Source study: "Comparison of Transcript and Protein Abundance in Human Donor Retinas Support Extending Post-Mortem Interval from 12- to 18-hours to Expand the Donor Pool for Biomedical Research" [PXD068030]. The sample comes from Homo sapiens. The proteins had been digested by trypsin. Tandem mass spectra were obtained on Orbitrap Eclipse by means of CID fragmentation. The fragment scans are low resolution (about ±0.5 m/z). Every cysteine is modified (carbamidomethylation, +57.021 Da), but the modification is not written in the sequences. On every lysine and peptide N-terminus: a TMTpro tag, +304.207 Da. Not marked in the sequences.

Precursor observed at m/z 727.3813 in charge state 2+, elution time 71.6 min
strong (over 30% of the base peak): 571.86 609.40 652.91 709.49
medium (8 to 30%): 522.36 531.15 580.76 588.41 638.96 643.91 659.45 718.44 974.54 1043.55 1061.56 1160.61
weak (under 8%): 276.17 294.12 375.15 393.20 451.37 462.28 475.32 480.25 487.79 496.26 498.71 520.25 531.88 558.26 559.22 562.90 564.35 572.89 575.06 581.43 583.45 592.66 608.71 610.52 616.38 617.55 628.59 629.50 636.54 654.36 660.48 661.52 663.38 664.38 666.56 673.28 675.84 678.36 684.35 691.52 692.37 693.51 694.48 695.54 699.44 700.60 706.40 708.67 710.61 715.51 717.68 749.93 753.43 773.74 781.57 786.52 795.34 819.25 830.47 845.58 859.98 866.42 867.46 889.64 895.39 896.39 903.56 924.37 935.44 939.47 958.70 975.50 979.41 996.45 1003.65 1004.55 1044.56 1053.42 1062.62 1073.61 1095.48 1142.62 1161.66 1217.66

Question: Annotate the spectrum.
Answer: 294.12 y3 +GSM | 393.20 y4 +V | 480.25 y5 +S | 609.40 y6 +E | 795.34 y8 +AD | 866.42 y9 +A | 979.41 y10 +L | 475.32 b2 +GI | 588.41 b3 +L | 659.45 b4 +A | 845.58 b6 +AD | 974.54 b7 +E | 1061.56 b8 +S | 1160.61 b9 +V | 1217.66 b10 +G | 375.15 y4-H2O | 1043.55 b8-H2O | 1142.62 b9-H2O | 718.44 prec-H2O^2+ | 610.52 y6 isotope | 660.48 b4 isotope | 867.46 y9 isotope | 975.50 b7 isotope | 1044.56 b8-H2O isotope | 1062.62 b8 isotope | 1161.66 b9 isotope

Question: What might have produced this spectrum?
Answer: GILAADESVGSM
Probability correct: 99%
Other contenders: n/a

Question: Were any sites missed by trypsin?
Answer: It has none.

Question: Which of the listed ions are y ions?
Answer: y3, y4, y5, y6, y8, y9 and y10.